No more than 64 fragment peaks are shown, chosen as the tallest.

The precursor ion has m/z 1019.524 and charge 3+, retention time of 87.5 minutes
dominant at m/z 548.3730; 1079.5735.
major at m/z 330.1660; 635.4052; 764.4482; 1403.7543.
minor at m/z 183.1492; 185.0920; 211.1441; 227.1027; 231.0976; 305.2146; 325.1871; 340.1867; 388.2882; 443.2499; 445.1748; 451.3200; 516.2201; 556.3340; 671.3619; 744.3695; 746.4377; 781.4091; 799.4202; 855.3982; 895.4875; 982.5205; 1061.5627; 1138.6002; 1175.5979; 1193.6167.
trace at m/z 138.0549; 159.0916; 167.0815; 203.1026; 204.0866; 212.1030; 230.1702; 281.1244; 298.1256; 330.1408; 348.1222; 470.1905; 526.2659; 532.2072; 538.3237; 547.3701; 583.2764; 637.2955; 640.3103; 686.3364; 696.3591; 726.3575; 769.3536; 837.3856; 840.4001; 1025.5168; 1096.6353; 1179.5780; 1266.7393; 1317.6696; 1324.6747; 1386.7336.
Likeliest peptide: TEVLLDQPEIWGSGQPINPSMESPK(+304.21)
Confidence: almost certain
Molecular formula: C129[13C]7H215N31[15N]2O44S
Calculated mass: 3055.5497 Da
Explained intensity: 85%
Bonds covered: 18 of 24
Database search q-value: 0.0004
Protein match: SH3-containing GRB2-like protein 3-interacting protein 1 (Sgip1, P0DJJ3)
Protein positions: 214-238
Species: Rattus norvegicus
Assigned peaks:
451.3200: y1
548.3730: y2
635.4052: y3
764.4482: y4
895.4875: y5
982.5205: y6
1079.5735: y7
1193.6167: y8
1403.7543: y10
231.0976: b2
330.1660: b3
443.2499: b4
556.3340: b5
671.3619: b6
799.4202: b7
1025.5168: b9
1138.6002: b10
1324.6747: b11
746.4377: y4-H2O
1061.5627: y7-H2O
1175.5979: y8-H2O
1386.7336: y10-NH3
538.3237: b5-H2O
781.4091: b7-H2O
203.1026: a2
167.0815: internal-PS-H2O
183.1492: internal-PI-CO
185.0920: internal-PS
211.1441: internal-PI
212.1030: internal-NP
227.1027: internal-PE
325.1871: internal-PIN
330.1408: internal-GSGQ
340.1867: internal-PEI
348.1222: internal-SME
445.1748: internal-PSME
470.1905: internal-DQPE
526.2659: internal-PEIW
532.2072: internal-PSMES
640.3103: internal-PINPSM
159.0916: Imm-W
305.2146: tag ion

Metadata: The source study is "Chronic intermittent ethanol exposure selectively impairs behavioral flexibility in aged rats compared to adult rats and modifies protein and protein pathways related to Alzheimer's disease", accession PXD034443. The sample was sourced from Rattus norvegicus. Sample conditions: material: hippocampus; time: young adult (8 weeks old at start); tmt mix: ethanol gavage and water gavage rats; fraction: 15. Digested with trypsin. Instrument | Q Exactive HF.